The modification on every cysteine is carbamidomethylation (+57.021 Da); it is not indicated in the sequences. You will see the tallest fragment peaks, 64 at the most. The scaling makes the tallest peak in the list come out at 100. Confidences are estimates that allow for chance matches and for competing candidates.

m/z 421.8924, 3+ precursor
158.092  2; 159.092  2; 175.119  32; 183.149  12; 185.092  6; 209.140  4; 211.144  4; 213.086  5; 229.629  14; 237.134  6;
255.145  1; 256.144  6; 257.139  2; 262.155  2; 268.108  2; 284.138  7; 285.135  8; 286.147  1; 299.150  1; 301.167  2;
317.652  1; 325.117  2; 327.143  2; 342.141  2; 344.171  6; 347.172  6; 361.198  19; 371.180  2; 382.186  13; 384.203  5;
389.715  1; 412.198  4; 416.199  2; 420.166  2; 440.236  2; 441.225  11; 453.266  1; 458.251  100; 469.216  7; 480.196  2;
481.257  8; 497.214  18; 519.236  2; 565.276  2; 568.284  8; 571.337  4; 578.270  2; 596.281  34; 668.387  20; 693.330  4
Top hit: DPFHVPLPWR
ID confidence: very strong, 99%
Modified residues: none | Mass error: -0.5 ppm | Matched intensity: 92% | Organism: Ruegeria pomeroyi | Measured neutral mass: 1262.655 Da | Residues whose order the peaks leave open: D1-P2, F3-H4
Labelled peaks: 175.119: y1+ +R, 361.198: y2+ +W, 458.251: y3+ +P, 229.629: y3++, 571.337: y4+ +L, 668.387: y5+ +P, 213.086: b2+ +DP, 497.214: b4+ +FH, 596.281: b5+ +V, 693.330: b6+ +P, 347.172: b6++, 158.092: y1-NH3+, 344.171: y2-NH3+, 440.236: y3-H2O+, 441.225: y3-NH3+, 342.141: b3-H2O+, 578.270: b5-H2O+, 185.092: a2+, 469.216: a4+, 568.284: a5+, 183.149: int PL-CO, 209.140: int HV-CO, 211.144: int PL, 237.134: int HV, 256.144: int PW-CO, 257.139: int FH-CO, 284.138: int PW, 285.135: int FH, 382.186: int PFH, 384.203: int FHV, 481.257: int PFHV, 159.092: imm. W

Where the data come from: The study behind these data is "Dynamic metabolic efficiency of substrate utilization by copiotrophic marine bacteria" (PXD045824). Species in the dataset: Alteromonas macleodii and Ruegeria pomeroyi DSS-3. The proteins underwent trypsin digestion. Instrument for these spectra: Orbitrap Fusion.